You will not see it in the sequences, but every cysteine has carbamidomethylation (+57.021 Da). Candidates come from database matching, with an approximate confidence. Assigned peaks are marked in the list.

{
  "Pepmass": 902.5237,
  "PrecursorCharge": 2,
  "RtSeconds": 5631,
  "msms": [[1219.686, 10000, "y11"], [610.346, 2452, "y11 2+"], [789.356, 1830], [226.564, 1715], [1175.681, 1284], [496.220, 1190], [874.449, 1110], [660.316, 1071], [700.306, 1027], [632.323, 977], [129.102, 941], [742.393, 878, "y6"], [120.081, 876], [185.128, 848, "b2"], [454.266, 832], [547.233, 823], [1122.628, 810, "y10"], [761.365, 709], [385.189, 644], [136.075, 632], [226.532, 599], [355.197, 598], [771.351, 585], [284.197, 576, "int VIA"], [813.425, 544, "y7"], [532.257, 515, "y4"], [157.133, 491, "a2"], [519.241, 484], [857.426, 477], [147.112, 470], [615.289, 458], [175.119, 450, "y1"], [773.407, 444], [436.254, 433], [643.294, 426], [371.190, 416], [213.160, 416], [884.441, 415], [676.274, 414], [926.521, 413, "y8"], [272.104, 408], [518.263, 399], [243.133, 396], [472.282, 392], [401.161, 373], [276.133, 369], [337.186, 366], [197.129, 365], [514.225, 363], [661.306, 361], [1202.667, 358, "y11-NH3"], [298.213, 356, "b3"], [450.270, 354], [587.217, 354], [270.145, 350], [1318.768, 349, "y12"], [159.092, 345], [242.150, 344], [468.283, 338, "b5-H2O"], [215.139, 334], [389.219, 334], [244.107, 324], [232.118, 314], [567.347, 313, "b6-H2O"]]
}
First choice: IALSTVPPVIAPLPEMR (confidence 99%)
PTMs: none
Chemical formula: C83H142N20O22S
Mass error: +0.0 ppm
Cleavages seen: 10 of 16
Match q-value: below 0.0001
From protein: Cobalamin binding protein (Ferpe_1994, H9UEU9)
Species: Fervidobacterium pennivorans
Residues the ladder does not order: I1-A2, S4-T5, P8-V9, P12-L13, P14-M16

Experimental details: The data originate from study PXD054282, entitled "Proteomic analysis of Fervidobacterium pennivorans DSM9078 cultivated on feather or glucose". Origin (species): Fervidobacterium pennivorans DSM 9078. The proteins were cleaved with trypsin. Source instrument: Orbitrap Exploris 480.